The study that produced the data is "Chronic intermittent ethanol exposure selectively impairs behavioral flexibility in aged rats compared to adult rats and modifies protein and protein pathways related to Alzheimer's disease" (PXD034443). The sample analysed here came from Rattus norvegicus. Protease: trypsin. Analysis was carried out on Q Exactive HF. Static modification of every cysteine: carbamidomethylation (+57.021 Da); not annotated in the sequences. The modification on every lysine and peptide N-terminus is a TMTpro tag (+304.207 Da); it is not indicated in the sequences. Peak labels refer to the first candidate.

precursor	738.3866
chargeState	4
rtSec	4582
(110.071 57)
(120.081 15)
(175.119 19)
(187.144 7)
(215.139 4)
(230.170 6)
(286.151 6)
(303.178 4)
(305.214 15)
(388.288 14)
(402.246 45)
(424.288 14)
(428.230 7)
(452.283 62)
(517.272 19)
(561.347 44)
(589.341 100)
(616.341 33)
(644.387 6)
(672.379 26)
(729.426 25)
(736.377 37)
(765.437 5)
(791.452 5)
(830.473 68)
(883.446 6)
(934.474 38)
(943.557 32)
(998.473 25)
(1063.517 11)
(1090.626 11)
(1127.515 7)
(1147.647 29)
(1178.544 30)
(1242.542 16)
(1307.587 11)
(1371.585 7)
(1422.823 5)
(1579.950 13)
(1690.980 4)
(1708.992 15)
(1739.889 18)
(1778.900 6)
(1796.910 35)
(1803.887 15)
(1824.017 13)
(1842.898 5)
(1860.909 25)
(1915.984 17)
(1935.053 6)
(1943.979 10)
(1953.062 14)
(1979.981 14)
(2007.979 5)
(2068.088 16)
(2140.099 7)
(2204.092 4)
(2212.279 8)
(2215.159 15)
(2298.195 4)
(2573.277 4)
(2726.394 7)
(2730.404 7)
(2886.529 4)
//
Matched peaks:
589.341	b2
830.473	y7
452.283	b1
110.071	immonium H
402.246	y3
561.347	a2
934.474	b5-64
736.377	b3
1796.910	b10-64
616.341	y5
943.557	y8
1178.544	b7-64
1147.647	y10
672.379	b3-64
998.473	b5
1860.909	b10
729.426	y6
517.272	y4
175.119	y1
1739.889	b9-64
1242.542	b7
2068.088	y15
305.214	tag ion
1803.887	b9
120.081	immonium F
2215.159	y16
1708.992	y12
1953.062	y14
424.288	a1
1979.981	a11
1824.017	y13
1579.950	y11
1307.587	b8-64
1090.626	y9
1063.517	b6-64
1943.979	b11-64
187.144	internal IT-28
1127.515	b6
1371.585	b8
883.446	b4
1935.053	y14-18
286.151	y2-17
2007.979	b11
1842.898	b10-18
1690.980	y12-18
303.178	y2
2298.195	y17-64
215.139	internal IT
2204.092	b13-18
Best match: FHM[+15.9949]FDEDEKGFITIVDVQR, almost certain
Modifications: oxidation on M3 | Molecular formula: C121[13C]14H206N28[15N]4O39S | Precursor error: -0.6 ppm | Explained intensity: 91% | Cleavages seen: 18 of 18 | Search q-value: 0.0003 | Precursor neutral mass: 2949.517 Da